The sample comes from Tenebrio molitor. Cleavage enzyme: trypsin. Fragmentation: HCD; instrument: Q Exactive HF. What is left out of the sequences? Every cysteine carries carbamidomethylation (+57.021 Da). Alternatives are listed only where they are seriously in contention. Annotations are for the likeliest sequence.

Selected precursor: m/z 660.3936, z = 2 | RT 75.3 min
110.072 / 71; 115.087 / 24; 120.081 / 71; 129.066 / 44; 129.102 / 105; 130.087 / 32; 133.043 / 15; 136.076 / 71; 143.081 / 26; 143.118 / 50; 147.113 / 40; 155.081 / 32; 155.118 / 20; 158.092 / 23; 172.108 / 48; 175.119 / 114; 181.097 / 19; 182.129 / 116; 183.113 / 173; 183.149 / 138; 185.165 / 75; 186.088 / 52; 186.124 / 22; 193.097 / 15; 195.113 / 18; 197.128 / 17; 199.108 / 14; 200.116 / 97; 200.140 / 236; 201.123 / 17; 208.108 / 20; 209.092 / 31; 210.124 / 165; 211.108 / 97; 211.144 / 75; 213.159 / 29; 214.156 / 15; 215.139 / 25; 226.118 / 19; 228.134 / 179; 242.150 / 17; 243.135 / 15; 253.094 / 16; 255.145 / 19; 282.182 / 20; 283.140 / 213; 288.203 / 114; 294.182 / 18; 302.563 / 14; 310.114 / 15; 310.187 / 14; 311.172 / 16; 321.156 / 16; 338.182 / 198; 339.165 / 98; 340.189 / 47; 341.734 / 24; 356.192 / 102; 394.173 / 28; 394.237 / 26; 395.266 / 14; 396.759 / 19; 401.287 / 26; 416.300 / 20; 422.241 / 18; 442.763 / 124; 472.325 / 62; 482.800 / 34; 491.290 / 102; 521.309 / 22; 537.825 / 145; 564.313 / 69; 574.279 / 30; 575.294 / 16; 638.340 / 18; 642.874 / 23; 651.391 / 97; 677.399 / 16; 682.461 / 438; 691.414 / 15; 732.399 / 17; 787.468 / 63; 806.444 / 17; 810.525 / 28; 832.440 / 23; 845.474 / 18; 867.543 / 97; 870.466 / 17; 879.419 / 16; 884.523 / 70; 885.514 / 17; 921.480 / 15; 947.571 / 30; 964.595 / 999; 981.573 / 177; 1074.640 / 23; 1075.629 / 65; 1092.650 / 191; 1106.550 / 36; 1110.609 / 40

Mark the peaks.
y1 at 175.119, y2 at 288.203, y3 at 401.287, y4 at 472.325, y6 at 682.461, y6²⁺ at 341.734, y7 at 810.525, y8 at 867.543, y9 at 964.595, y9²⁺ at 482.800, y10 at 1092.650, b2 at 228.134, b3 at 356.192, y1-NH3 at 158.092, y9-NH3 at 947.571, y10-NH3 at 1075.629, b2-H2O at 210.124, b2-NH3 at 211.108, b3-H2O at 338.182, b3-NH3 at 339.165, a2 at 200.140, parent-H2O²⁺ at 651.391, int(PG) at 155.081, int(PI-CO) at 183.149, int(GQ) at 186.088, int(PI) at 211.144, int(QP) at 226.118, int(PIA) at 282.182, int(QPG) at 283.140, int(PIAI) at 395.266, int(PGQPIA) at 564.313

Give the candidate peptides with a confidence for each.
QVQPGQPIAILR, firm, 99%

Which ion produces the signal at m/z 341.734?
Identity of m/z 341.734: y6²⁺ - the last 6 residues (PIAILR), charge 2+.